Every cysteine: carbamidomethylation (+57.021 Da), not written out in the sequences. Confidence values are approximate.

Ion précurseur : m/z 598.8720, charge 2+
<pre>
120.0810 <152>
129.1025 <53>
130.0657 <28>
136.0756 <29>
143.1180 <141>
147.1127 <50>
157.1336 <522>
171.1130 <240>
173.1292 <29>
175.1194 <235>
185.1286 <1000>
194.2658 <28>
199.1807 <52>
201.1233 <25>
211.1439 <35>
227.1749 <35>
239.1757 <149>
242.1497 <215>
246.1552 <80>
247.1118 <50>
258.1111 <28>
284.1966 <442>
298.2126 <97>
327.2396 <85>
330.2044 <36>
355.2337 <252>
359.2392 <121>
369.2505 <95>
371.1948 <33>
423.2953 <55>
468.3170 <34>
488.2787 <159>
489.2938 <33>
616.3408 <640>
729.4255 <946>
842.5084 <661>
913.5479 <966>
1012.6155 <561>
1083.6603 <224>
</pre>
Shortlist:
  IAVALLQEIAR	confident
Chemical formula: C54H97N15O15
Theoretical neutral mass: 1195.7289 Da
Mass error: +0.5 ppm
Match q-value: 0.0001
Order not shown by the fragments: none
Peak labels:
m/z 143.1180: internal-AV-CO
m/z 157.1336: a2
m/z 171.1130: internal-AV
m/z 175.1194: y1
m/z 185.1286: b2
m/z 199.1807: internal-LL-CO
m/z 227.1749: internal-LL
m/z 242.1497: internal-LQ
m/z 246.1552: y2
m/z 284.1966: b3
m/z 298.2126: internal-ALL
m/z 327.2396: a4
m/z 355.2337: b4
m/z 359.2392: y3
m/z 371.1948: internal-LQE
m/z 468.3170: b5
m/z 488.2787: y4
m/z 616.3408: y5
m/z 729.4255: y6
m/z 842.5084: y7
m/z 913.5479: y8
m/z 1012.6155: y9
m/z 1083.6603: y10

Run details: Digest: trypsin. Spectrometer: Q Exactive.